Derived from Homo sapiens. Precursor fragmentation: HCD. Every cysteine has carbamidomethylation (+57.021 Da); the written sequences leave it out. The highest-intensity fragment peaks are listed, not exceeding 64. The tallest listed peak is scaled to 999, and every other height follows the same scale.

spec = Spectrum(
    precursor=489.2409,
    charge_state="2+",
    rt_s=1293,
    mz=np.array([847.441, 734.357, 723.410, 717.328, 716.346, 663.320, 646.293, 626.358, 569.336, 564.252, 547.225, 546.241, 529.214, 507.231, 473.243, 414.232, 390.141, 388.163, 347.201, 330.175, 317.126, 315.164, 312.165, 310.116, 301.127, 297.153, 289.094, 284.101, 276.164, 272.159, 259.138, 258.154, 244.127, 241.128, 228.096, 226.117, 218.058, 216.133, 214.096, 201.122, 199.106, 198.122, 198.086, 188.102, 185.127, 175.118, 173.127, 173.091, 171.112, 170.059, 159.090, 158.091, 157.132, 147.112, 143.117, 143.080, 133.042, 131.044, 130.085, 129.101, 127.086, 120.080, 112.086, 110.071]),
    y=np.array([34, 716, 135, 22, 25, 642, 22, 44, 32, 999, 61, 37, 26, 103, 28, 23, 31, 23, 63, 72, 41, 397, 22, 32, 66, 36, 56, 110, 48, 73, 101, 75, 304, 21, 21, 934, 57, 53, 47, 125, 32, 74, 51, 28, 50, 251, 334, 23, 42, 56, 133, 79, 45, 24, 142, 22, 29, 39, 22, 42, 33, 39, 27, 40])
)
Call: (+43.01)-SIAVGCATR
Estimated confidence: 90%
Molecular formula: C38H68N14O14S
Calculated mass: 976.4760 Da
Precursor error: -9.0 ppm
Intensity explained: 77%
Bond coverage: 8 of 8
Taxon: Homo sapiens
Order taken from the database: none
Ions assigned:
  112.086 immonium R-NH3
  131.044 b1
  133.042 immonium C(cam)
  143.117 int(AV-CO)
  157.132 int(IA-CO)
  158.091 y1-NH3
  171.112 int(AV)
  173.091 int(AT)
  175.118 y1
  185.127 int(IA)
  216.133 a2
  218.058 int(GC)
  226.117 b2-H2O
  244.127 b2
  258.154 y2-H2O
  259.138 y2-NH3
  276.164 y2
  289.094 int(GCA)
  297.153 b3-H2O
  315.164 b3
  317.126 int(VGC)
  330.175 y3-NH3
  347.201 y3
  388.163 int(AVGC)
  390.141 int(GCAT)
  414.232 b4
  507.231 y4
  546.241 y5-H2O
  547.225 y5-NH3
  564.252 y5
  646.293 y6-NH3
  663.320 y6
  716.346 y7-H2O
  717.328 y7-NH3
  734.357 y7
  847.441 y8